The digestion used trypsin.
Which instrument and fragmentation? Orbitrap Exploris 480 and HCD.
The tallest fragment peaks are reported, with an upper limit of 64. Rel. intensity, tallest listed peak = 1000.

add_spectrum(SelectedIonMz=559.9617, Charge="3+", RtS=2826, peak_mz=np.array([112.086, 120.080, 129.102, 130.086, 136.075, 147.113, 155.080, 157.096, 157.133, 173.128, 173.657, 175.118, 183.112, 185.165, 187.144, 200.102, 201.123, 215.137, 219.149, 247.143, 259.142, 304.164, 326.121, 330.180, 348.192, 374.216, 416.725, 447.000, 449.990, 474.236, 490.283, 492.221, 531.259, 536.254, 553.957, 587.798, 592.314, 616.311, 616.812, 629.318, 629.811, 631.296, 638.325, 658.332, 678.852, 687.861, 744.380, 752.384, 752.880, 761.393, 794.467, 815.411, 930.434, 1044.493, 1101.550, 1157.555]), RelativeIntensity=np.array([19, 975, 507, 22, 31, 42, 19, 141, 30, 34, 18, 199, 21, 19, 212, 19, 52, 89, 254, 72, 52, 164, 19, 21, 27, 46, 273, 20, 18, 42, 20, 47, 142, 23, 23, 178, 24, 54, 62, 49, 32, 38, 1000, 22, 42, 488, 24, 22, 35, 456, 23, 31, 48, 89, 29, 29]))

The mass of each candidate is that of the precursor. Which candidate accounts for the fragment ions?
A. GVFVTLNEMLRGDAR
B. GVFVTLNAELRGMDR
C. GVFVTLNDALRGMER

C, sequence GVFVTLNDALRGMER. Matched b and y ions stand at 10 for A, 10 for B and 12 for C.

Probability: 99%
Peak annotations:
  112.086 Imm-R-NH3
  120.080 Imm-F
  129.102 a2
  157.096 b2
  173.128 int. VT-CO
  175.118 y1
  183.112 int. VT-H2O
  187.144 int. TL-CO
  201.123 int. VT
  215.137 int. TL
  219.149 int. VF-CO
  247.143 int. VF
  304.164 b3
  330.180 int. FVT-H2O
  348.192 int. FVT
  416.725 y7²⁺
  474.236 y8²⁺
  492.221 y4
  531.259 y9²⁺
  553.957 precursor-H2O³⁺
  587.798 y10²⁺
  629.318 y11-H2O²⁺
  629.811 y11-NH3²⁺
  631.296 y5-NH3
  638.325 y11²⁺
  678.852 b13-H2O²⁺
  687.861 b13²⁺
  744.380 y6-NH3
  752.384 b14²⁺
  752.880 y13-NH3²⁺
  761.393 y13²⁺
  815.411 y7-NH3
  930.434 y8-NH3
  1044.493 y9-NH3